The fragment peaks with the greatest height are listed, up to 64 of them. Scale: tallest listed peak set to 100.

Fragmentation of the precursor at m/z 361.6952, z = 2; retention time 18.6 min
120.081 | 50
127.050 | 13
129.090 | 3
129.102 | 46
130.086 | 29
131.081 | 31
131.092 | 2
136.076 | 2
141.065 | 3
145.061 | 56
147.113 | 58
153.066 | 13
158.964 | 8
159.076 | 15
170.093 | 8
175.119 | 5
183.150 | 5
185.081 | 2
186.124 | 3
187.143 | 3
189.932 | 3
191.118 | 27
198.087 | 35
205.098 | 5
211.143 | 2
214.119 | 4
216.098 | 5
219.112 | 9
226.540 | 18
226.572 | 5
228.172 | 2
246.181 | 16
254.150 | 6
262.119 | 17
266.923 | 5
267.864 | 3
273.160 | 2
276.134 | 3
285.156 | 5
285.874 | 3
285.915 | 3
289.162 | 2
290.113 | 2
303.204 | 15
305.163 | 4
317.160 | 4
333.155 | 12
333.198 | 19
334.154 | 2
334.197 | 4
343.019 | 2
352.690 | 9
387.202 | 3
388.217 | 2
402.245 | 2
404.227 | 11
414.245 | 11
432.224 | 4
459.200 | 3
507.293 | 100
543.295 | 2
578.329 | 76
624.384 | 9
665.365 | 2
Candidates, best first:
1. GSAFGGVK - 0.99
Modifications: none; Calculated mass: 721.3759 Da; Error: -0.1 ppm; Cleavages seen: 6 of 7; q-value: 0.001; Neutral mass: 721.376 Da; Residues whose order the peaks leave open: F4-G5
Peaks accounted for: 120.081 F immonium, 127.050 b2-H2O+, 129.102 y1-H2O+, 130.086 y1-NH3+, 131.081 internal SA-CO, 141.065 internal SA-H2O, 145.061 b2+, 147.113 y1+, 159.076 internal SA, 191.118 internal AF-CO, 198.087 b3-H2O+, 205.098 internal FG, 214.119 internal GGV, 216.098 b3+, 219.112 internal AF, 228.172 y2-H2O+, 246.181 y2+, 254.150 y5++, 262.119 internal FGG, 276.134 internal AFG, 303.204 y3+, 333.155 internal AFGG, 352.690 precursor-H2O++, 459.200 b6-H2O+, 507.293 y5+, 578.329 y6+, 665.365 y7+

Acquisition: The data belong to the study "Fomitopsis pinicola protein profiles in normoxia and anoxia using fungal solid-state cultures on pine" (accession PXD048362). This one is from Fomitopsis pinicola. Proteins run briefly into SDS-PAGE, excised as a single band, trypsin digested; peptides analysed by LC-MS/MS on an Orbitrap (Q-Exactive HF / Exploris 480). Protein cleavage by trypsin. Acquisition was done on Orbitrap Exploris 480.